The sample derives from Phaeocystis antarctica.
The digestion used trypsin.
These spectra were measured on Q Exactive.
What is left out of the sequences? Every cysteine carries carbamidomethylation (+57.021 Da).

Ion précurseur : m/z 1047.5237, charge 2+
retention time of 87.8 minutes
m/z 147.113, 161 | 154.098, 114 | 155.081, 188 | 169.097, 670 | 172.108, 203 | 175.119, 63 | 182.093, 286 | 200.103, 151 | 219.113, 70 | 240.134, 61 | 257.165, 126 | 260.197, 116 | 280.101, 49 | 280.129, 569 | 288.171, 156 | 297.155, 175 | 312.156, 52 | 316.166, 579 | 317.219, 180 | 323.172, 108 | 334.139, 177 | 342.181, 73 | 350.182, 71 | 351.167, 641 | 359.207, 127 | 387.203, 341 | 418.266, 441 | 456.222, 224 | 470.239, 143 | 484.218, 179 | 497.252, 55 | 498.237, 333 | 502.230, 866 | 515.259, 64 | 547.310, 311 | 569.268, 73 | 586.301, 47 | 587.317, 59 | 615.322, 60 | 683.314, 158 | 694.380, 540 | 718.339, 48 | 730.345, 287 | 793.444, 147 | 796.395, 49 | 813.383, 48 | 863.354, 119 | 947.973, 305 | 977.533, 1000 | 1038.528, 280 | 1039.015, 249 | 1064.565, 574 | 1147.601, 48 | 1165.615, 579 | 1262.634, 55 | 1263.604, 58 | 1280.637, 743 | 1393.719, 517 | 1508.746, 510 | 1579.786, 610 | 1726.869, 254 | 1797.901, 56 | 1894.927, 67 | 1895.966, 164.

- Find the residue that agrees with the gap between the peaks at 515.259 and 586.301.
  The gap comes to 71.042. The residue that fits is alanine (A), residue mass 71.037.

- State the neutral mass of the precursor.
  The m/z less the proton mass (1.00728), all multiplied by 2, is 2093.033 Da.

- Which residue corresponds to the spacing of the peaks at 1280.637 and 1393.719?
  The spacing comes out at 113.082. That corresponds to leucine or isoleucine (L/I), residue mass 113.084.

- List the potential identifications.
  - QAPAFADLDTSPSVFETGIK - 99%

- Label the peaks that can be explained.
  147.11 y1 | 169.10 AP internal | 172.11 a2 | 182.09 b2-H2O | 200.10 b2 | 219.11 AF internal | 240.13 APA internal | 260.20 y2 | 280.13 b3-NH3 | 297.16 b3 | 316.17 PAF internal | 317.22 y3 | 334.14 FAD internal | 350.18 b4-H2O | 351.17 b4-NH3 | 387.20 APAF internal | 418.27 y4 | 497.25 b5-H2O | 498.24 b5-NH3 | 502.23 PAFAD internal | 515.26 b5 | 547.31 y5 | 569.27 b6-NH3 | 586.30 b6 | 683.31 b7-H2O | 694.38 y6 | 793.44 y7 | 796.40 b8-H2O | 947.97 y18 2+ | 977.53 y9 | 1038.53 p-H2O 2+ | 1039.02 p-NH3 2+ | 1064.57 y10 | 1147.60 y11-H2O | 1165.62 y11 | 1262.63 y12-H2O | 1263.60 y12-NH3 | 1280.64 y12 | 1393.72 y13 | 1508.75 y14 | 1579.79 y15 | 1726.87 y16 | 1797.90 y17 | 1894.93 y18

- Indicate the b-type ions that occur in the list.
  b2, b3, b5 and b6.

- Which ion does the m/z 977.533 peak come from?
  Ion: y9. m/z: 977.533. Corresponds to the last 9 residues (PSVFETGIK), charge 1+.